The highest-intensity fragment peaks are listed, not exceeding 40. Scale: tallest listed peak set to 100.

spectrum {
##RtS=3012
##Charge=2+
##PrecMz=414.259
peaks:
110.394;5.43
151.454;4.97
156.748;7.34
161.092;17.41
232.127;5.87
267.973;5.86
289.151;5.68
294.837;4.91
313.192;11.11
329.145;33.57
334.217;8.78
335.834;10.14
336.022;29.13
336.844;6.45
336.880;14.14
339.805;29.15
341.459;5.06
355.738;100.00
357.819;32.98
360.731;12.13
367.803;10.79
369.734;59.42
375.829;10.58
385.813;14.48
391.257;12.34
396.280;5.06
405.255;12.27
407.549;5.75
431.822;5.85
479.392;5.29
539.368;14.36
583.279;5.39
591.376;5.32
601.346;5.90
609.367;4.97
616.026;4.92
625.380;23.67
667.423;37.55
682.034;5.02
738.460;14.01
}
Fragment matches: 161.092 (y2+) | 232.127 (y3+) | 289.151 (y4+) | 334.217 (b7++) | 360.731 (b8-H2O++) | 369.734 (b8++) | 405.255 (precursor-H2O++) | 539.368 (b5+) | 601.346 (y7+) | 667.423 (b7+) | 738.460 (b8+)
Peptide matches:
* LLRGVGAAA [0.95]
Modifications: none
Formula: C36H66N12O10
Theoretical neutral mass: 826.5025 Da
Backbone bonds with an ion: 5 of 8
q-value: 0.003
Organism: Homo sapiens
Observed mass: 826.503 Da
Residues the ladder does not order: R3-V5

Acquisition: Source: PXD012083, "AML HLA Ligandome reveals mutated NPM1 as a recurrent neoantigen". organism=Homo sapiens. Sample conditions: material: peripheral blood mononuclear cells; clinical group: acute myeloid leukemia; extract: HLA-bound peptides (immunoprecipitation). The spectra come from peptides that were not subjected to protease digestion. The data were collected using CID fragmentation.